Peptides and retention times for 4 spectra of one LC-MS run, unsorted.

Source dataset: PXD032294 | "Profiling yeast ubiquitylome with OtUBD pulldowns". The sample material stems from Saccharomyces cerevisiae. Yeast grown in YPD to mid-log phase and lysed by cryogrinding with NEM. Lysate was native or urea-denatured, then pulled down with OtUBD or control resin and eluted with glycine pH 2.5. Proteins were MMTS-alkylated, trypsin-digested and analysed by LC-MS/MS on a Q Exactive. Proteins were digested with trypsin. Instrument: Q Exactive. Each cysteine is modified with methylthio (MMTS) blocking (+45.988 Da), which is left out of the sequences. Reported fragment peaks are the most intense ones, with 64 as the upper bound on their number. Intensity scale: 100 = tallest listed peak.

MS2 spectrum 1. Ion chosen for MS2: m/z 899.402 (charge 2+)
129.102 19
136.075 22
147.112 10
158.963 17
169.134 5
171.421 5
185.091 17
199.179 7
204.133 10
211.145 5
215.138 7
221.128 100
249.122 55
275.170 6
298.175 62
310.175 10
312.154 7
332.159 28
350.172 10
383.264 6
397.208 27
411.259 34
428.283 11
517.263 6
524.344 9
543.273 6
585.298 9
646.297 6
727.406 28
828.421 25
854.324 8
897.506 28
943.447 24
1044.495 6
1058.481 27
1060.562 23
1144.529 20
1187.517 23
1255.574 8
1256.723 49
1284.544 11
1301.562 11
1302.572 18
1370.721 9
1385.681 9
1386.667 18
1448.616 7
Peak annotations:
147.112: y(1) +K
310.175: y(2) +Y
397.208: y(3) +S
828.421: y(7)
943.447: y(8) +N(deam)
1058.481: y(9) +D
1187.517: y(10) +E
1301.562: y(11) +N
1448.616: y(12) +F
249.122: b(2) +TF
350.172: b(3) +T
129.102: y(1)-H2O
1284.544: y(11)-NH3
332.159: b(3)-H2O
221.128: a(2)
136.075: immonium Y
1302.572: y(11) M+1
First choice: TFTFNEDN(deam)GNFLSYK [confident]
RT (min): 133.8

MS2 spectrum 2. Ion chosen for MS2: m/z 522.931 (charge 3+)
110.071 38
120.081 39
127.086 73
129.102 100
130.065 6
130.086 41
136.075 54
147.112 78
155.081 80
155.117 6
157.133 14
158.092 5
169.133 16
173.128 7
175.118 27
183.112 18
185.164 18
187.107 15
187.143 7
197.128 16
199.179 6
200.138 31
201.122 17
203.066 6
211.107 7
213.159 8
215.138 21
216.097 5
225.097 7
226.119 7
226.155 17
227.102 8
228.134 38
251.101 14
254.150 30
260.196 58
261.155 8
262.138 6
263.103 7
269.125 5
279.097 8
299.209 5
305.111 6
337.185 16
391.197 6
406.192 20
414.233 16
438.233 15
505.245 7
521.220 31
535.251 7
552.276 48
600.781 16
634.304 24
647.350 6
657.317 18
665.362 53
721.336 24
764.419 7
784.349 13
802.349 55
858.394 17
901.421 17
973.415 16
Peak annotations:
147.112: y(1) +K
262.138: y(2) +D
406.192: y(4) +GS
521.220: y(5) +N(deam)
634.304: y(6) +L
721.336: y(7) +S
858.394: y(8) +H
973.415: y(9) +D
600.781: y(11)²⁺ +NI
657.317: y(12)²⁺ +L
155.081: b(2) +GP
254.150: b(3) +V
129.102: y(1)-H2O
130.086: y(1)-NH3
127.086: a(2)
226.155: a(3)
110.071: immonium H
First choice: GPVLNIDHSLN(deam)GSDK [confident]
RT (min): 82.0

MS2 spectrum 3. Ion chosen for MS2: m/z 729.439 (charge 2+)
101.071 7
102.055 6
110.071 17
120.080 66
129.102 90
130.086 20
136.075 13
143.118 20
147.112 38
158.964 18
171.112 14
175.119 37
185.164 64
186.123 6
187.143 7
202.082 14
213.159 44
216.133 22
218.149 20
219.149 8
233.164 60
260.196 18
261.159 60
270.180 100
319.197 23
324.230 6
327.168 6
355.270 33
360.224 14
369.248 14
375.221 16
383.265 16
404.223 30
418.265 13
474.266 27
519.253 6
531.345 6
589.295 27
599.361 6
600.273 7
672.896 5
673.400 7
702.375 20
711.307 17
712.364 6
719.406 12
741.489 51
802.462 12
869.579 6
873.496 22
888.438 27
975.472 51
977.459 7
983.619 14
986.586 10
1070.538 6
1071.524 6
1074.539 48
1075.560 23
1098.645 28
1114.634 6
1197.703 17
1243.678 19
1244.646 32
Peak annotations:
147.112: y(1) +K
218.149: y(2) +A
319.197: y(3) +T
418.265: y(4) +V
531.345: y(5) +I
741.489: y(7) +PI
869.579: y(8) +K
983.619: y(9) +N
1098.645: y(10) +D
1197.703: y(11) +V
599.361: y(11)²⁺
672.896: y(12)²⁺ +F
261.159: b(2) +IF
360.224: b(3) +V
589.295: b(5) +DN
129.102: y(1)-H2O
130.086: y(1)-NH3
233.164: a(2)
324.230: int(PII)
120.080: immonium F
673.400: y(12)²⁺ M+1
First choice: IFVDNKPIIVTAK [confident]
RT (min): 93.5

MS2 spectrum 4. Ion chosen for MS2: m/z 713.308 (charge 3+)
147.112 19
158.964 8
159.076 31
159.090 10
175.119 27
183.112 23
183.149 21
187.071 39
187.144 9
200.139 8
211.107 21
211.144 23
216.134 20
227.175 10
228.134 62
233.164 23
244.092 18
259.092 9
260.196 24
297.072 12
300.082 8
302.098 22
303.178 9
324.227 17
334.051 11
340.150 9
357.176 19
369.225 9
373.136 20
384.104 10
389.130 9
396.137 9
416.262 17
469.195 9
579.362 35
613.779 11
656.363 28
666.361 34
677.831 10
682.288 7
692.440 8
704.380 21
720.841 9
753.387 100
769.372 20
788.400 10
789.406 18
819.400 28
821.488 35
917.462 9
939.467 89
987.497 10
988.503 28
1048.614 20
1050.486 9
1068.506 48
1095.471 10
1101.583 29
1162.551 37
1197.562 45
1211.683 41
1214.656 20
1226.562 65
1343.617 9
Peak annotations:
147.112: y(1) +K
260.196: y(2) +I
704.380: y(6)
819.400: y(7) +N(deam)
1226.562: y(10) +PYM(ox)
613.779: y(10)²⁺
677.831: y(11)²⁺ +K
187.071: b(2) +AD
302.098: b(3) +D
389.130: b(4) +S
159.076: a(2)
First choice: ADDSCFVKPYM(ox)N(deam)DETVIK [confident]
RT (min): 111.6